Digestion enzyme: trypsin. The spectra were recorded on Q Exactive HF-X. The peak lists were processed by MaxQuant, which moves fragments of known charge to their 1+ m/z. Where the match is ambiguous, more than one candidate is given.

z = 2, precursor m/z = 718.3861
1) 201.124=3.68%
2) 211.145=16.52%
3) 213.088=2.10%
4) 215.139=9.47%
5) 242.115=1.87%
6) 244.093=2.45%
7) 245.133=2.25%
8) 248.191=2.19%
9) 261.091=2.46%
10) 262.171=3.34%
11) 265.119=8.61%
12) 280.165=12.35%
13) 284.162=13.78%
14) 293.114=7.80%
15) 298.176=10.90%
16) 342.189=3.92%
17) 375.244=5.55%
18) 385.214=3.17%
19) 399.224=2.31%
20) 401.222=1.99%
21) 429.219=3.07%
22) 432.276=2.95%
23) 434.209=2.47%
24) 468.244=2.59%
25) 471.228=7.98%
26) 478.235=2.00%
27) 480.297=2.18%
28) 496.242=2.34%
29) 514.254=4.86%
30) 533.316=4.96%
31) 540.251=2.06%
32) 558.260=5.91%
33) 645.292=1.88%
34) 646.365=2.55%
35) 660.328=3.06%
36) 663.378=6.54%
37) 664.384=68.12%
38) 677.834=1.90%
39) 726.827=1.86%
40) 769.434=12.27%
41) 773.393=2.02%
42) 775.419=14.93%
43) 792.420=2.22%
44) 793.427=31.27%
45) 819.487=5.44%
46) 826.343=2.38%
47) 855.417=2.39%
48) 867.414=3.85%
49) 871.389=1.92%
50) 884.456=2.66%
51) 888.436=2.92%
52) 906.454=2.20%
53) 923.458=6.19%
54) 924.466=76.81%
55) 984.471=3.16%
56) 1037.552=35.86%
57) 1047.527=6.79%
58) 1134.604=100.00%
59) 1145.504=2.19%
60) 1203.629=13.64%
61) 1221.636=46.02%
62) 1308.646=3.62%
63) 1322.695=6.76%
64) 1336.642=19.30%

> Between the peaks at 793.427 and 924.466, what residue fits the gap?
The spacing of 131.039 matches methionine (M), whose residue mass is 131.040.

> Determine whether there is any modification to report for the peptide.
Yes. To report: a SILAC label on K13.

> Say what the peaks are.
{"int. SI": 201.124, "int. PL": 211.145, "b2": 215.139, "int. LM": 245.133, "int. ME": 261.091, "y2-H2O": 262.171, "int. SPL-H2O": 280.165, "b3-H2O": 284.162, "int. SPL": 298.176, "int. PLM": 342.189, "b4": 399.224, "int. SPLM": 429.219, "int. PLME": 471.228, "y4": 480.297, "int. PSSIE": 514.254, "y6": 664.384, "y7-H2O": 775.419, "y7": 793.427, "y8-H2O": 906.454, "y8": 924.466, "y9": 1037.552, "y10": 1134.604, "y11-H2O": 1203.629, "y11": 1221.636, "y12": 1322.695}

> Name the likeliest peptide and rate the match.
ITSPLMEPSSIEK(+4.03), 0.99